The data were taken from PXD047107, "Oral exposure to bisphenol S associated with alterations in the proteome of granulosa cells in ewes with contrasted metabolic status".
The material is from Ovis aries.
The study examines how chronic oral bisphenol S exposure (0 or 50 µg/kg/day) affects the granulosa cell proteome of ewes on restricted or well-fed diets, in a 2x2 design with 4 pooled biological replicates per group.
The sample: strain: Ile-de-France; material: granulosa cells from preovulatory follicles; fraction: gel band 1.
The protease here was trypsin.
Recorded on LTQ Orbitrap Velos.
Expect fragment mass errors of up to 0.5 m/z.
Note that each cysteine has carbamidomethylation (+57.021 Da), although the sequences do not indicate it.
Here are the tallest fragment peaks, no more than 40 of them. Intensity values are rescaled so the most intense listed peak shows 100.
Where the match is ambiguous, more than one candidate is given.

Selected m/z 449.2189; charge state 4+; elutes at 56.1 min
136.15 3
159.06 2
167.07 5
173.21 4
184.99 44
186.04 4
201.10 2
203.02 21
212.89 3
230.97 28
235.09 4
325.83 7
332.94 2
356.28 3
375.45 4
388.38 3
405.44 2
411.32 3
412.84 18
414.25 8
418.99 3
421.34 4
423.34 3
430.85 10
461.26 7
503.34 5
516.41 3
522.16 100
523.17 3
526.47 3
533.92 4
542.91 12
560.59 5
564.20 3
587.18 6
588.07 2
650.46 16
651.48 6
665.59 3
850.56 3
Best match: EDPHACYATVFDKLK (confidence 0.99)
Chemical formula: C80H120N20O25S
Precursor mass error: +0.6 ppm
Intensity explained: 40%
Bonds covered: 5 of 14
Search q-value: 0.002
Residues whose order the peaks leave open: E1-C6, Y7-A8, T9-V10, K13-K15
Peak labels:
136.15 3 imm(Y)
159.06 2 n/a
167.07 5 n/a
173.21 4 n/a
184.99 44 n/a
186.04 4 n/a
201.10 2 n/a
203.02 21 n/a
212.89 3 n/a
230.97 28 n/a
235.09 4 n/a
325.83 7 n/a
332.94 2 n/a
356.28 3 n/a
375.45 4 n/a
388.38 3 y3
405.44 2 n/a
411.32 3 n/a
412.84 18 n/a
414.25 8 n/a
418.99 3 n/a
421.34 4 n/a
423.34 3 n/a
430.85 10 n/a
461.26 7 n/a
503.34 5 y4
516.41 3 n/a
522.16 100 a5
523.17 3 n/a
526.47 3 n/a
533.92 4 n/a
542.91 12 y9++
560.59 5 n/a
564.20 3 n/a
587.18 6 n/a
588.07 2 n/a
650.46 16 y5
651.48 6 y5 iso1
665.59 3 n/a
850.56 3 y7